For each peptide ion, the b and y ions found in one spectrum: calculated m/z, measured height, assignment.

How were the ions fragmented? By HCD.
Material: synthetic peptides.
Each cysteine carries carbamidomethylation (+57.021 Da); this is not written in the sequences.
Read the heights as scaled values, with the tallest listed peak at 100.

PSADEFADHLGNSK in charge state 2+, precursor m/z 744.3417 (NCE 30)
(147.1128, 31) (y1)
(185.0921, 68) (b2)
(234.1448, 32) (y2)
(256.1292, 33) (b3)
(348.1878, 19) (y3)
(371.1561, 100) (b4)
(405.2092, 85) (y4)
(500.1987, 45) (b5)
(518.2933, 51) (y5)
(559.2673, 15) (y10(2+))
(616.7808, 20) (y11(2+))
(627.7729, 13) (b12(2+))
(647.2672, 25) (b6)
(652.2993, 74) (y12(2+))
(655.3522, 96) (y6)
(671.2889, 11) (b13(2+))
(695.8153, 83) (y13(2+))
(718.3043, 20) (b7)
(770.3792, 63) (y7)
(833.3312, 28) (b8)
(841.4163, 84) (y8)
(970.3901, 29) (b9)
(988.4847, 75) (y9)
(1083.4741, 19) (b10)
(1117.5272, 47) (y10)
(1232.5542, 49) (y11)
(1303.5913, 47) (y12)
(1390.6233, 59) (y13)

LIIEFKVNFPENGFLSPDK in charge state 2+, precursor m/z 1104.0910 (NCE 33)
(147.1128, 7) (y1)
(227.1754, 39) (b2)
(262.1397, 4) (y2)
(340.2595, 12) (b3)
(359.1925, 39) (y3)
(446.2245, 26) (y4)
(469.3021, 21) (b4)
(559.3086, 9) (y5)
(616.3705, 8) (b5)
(706.3770, 2) (y6)
(744.4655, 5) (b6)
(763.3985, 9) (y7)
(796.4094, 6) (y14(2+))
(843.5339, 19) (b7)
(869.9436, 7) (y15(2+))
(877.4414, 9) (y8)
(934.4649, 2) (y16(2+))
(957.5768, 6) (b8)
(991.0069, 5) (y17(2+))
(1006.4840, 4) (y9)
(1103.5367, 100) (y10)
(1250.6052, 17) (y11)
(1364.6481, 23) (y12)
(1463.7166, 17) (y13)
(1591.8115, 4) (y14)

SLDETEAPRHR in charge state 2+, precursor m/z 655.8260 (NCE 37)
(175.1190, 100) (y1)
(201.1234, 40) (b2)
(312.1779, 27) (y2)
(316.1503, 35) (b3)
(318.6881, 50) (y5(2+))
(433.7332, 19) (y7(2+))
(498.2545, 89) (y8(2+))
(555.7679, 23) (y9(2+))
(565.3317, 12) (y4)
(636.3688, 15) (y5)
(999.4742, 23) (b9)
(1110.5287, 11) (y9)
(1136.5331, 21) (b10)

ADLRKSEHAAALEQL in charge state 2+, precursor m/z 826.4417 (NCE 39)
(132.1019, 14) (y1)
(187.0713, 3) (b2)
(260.1605, 15) (y2)
(456.2565, 17) (b4)
(469.2462, 28) (b8(2+))
(504.7647, 76) (b9(2+))
(540.2833, 100) (b10(2+))
(575.8018, 96) (b11(2+))
(584.3515, 5) (b5)
(632.3439, 19) (b12(2+))
(696.8651, 8) (b13(2+))
(733.4097, 3) (y13(2+))
(800.4261, 20) (b7)
(937.4850, 16) (b8)
(1008.5221, 11) (b9)
(1079.5592, 13) (b10)
(1150.5963, 9) (b11)
(1263.6804, 5) (b12)
(1392.7230, 7) (b13)

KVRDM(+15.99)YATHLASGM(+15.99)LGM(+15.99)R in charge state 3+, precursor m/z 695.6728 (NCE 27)
(175.1190, 16) (y1)
(379.1758, 5) (y3)
(491.2448, 6) (b8(2+))
(499.2987, 4) (b4)
(552.7681, 17) (y10(2+))
(559.7742, 90) (b9(2+))
(603.2919, 11) (y11(2+))
(616.3162, 100) (b10(2+))
(651.8348, 53) (b11(2+))
(720.3421, 9) (y13(2+))
(723.8616, 6) (b13(2+))
(783.3488, 37) (y7)
(797.3793, 6) (b14(2+))
(853.9213, 6) (b15(2+))
(854.3859, 58) (y8)
(967.4700, 22) (y9)
(981.4822, 14) (b8)

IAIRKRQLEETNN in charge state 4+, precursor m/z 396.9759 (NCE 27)
(133.0608, 41) (y1)
(185.1284, 9) (b2)
(369.7585, 1) (b6(2+))
(370.2365, 12) (b9(3+))
(413.2507, 28) (b10(3+))
(433.7878, 6) (b7(2+))
(446.9333, 26) (b11(3+))
(484.9476, 7) (b12(3+))
(490.3298, 9) (b8(2+))
(554.8511, 50) (b9(2+))
(619.3724, 100) (b10(2+))
(669.8962, 35) (b11(2+))
(726.9177, 4) (b12(2+))